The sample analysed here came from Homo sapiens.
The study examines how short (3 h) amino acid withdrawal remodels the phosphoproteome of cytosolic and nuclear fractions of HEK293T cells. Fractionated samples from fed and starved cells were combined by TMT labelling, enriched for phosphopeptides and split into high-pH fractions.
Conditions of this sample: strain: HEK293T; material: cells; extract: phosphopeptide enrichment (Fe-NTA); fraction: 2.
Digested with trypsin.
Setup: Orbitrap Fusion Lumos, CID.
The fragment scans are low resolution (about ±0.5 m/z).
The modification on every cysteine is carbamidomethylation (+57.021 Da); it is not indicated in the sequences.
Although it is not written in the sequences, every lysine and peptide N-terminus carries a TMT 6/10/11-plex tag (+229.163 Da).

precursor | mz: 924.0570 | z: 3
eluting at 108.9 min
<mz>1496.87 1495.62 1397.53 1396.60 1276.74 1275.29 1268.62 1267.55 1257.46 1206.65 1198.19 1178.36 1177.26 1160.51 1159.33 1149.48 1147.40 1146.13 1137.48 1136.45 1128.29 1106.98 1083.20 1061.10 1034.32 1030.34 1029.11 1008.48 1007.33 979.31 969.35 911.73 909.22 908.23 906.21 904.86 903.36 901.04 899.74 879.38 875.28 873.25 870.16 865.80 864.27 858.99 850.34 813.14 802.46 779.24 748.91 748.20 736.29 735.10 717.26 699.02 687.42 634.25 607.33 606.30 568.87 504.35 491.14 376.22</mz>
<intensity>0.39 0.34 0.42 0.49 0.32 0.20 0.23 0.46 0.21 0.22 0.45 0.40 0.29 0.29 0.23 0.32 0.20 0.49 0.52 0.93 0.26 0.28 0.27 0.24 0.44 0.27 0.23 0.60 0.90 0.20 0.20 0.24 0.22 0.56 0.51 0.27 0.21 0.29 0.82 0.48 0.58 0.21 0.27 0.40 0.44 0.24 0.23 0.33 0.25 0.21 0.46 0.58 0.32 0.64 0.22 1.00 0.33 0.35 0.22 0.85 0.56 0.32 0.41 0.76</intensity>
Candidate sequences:
- FGESEEVEMEVES[Phospho]DEEDDK (very strong)
Mods: phosphorylation on S13; Theoretical neutral mass: 2769.1505 Da; Precursor mass error: -0.5 ppm; Explained intensity: 62%; Bond coverage: 15 of 18; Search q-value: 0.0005; Source protein: Splicing factor 3A subunit 1 (SF3A1, Q15459); Species: Homo sapiens; Precursor neutral mass: 2769.149 Da; Order not shown by the fragments: F1-S4
Peak annotations: y1 at 376.22, y2 at 491.14, y3 at 606.30, y3+i at 607.33, b9^2 at 634.25, y9^2 at 687.42, b10^2 at 699.02, y4-H2O at 717.26, y4 at 735.10, y4+i at 736.29, b11^2 at 748.20, b5 at 779.24, b12^2 at 813.14, y5 at 864.27, y12-H2O^2 at 873.25, b14-H3PO4^2 at 904.86, b6 at 908.23, b6+i at 909.22, b15-H3PO4^2 at 969.35, y6 at 979.31, b7 at 1007.33, b7+i at 1008.48, y15^2 at 1061.10, b16^2 at 1083.20, y7-H2O at 1128.29, b8 at 1136.45, b8+i at 1137.48, y7 at 1146.13, y8-H3PO4 at 1177.26, b18^2 at 1198.19, y8-H2O at 1257.46, b9 at 1267.55, b9+i at 1268.62, y8 at 1275.29, b10 at 1396.60, b10+i at 1397.53, b11 at 1495.62